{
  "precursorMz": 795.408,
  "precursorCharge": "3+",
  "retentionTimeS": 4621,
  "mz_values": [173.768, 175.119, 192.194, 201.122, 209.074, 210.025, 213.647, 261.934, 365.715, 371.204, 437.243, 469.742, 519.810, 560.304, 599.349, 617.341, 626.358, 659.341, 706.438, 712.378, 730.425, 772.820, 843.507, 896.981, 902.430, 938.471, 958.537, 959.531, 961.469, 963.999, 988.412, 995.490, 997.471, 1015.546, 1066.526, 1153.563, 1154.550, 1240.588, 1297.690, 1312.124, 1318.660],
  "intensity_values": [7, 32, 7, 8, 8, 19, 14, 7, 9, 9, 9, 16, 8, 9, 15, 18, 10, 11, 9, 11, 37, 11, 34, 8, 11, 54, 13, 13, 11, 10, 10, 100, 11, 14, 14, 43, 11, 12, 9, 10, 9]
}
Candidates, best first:
1. RDVVFLIDGSQSAGPEFQYVR selected as M+1: 0.90
Source protein: Collagen alpha-3(VI) chain (COL6A3, P12111)
Location: 1232-1252
Observed mass: 2383.202 Da (M+1 peak)
Order not shown by the fragments: R1-V3, V4-F5, S10-Q11, P15-E16, F17-Q18, Y19-V20
Matched peaks:
| m/z | ion |
|---|---|
| 175.119 | y1 |
| 365.715 | b6++ |
| 371.204 | b3 |
| 437.243 | y3 |
| 469.742 | y7++ |
| 617.341 | b5 |
| 659.341 | b12++ |
| 712.378 | y5 |
| 730.425 | b6 |
| 843.507 | b7 |
| 938.471 | y7 |
| 958.537 | b8 |
| 995.490 | y8 |
| 1015.546 | b9 |
| 1066.526 | y9 |
| 1153.563 | y10 |

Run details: Species: Homo sapiens. Conditions of this sample: material: lung tissue; clinical group: adjacent non-malignant lung tissue; method: nanoLC-MS/MS, Q Exactive Plus, data-dependent, label-free. The enzyme used for digestion was trypsin. Fragment ions were generated by HCD.